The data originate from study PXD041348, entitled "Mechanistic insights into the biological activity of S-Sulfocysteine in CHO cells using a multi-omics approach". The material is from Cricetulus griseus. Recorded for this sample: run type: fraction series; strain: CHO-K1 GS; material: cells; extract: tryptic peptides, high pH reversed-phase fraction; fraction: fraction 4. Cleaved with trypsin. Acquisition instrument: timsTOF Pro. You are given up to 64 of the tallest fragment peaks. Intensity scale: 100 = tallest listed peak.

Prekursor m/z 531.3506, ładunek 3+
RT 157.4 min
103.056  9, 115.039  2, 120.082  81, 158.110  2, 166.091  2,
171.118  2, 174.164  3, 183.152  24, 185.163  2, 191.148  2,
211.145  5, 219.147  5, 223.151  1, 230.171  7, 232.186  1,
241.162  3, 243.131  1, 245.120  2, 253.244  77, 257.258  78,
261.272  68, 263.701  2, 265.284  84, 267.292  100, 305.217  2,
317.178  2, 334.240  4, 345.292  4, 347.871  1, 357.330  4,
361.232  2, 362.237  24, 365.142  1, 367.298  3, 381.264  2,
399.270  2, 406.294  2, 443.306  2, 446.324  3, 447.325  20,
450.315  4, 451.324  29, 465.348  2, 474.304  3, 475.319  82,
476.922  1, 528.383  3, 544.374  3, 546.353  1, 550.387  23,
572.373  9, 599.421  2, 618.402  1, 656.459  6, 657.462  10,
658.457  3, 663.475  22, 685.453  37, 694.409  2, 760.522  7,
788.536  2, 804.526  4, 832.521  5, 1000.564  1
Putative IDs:
* [+304.2071]-GLPLFPLVK[+304.2071] [almost certain]
Formula: C66[13C]14H132N12[15N]4O16 | Mass error: -3.7 ppm | Backbone bonds with an ion: 8 of 8 | Measured neutral mass: 1591.030 Da | Stretches of unproven order: none
Explained peaks: 475.319 -> b2 | 120.082 -> immonium F | 685.453 -> b4 | 451.324 -> y1 | 362.237 -> b1 | 550.387 -> y2 | 663.475 -> y3 | 447.325 -> a2 | 657.462 -> a4 | 572.373 -> b3 | 760.522 -> y4 | 832.521 -> b5 | 804.526 -> a5 | 334.240 -> a1 | 544.374 -> a3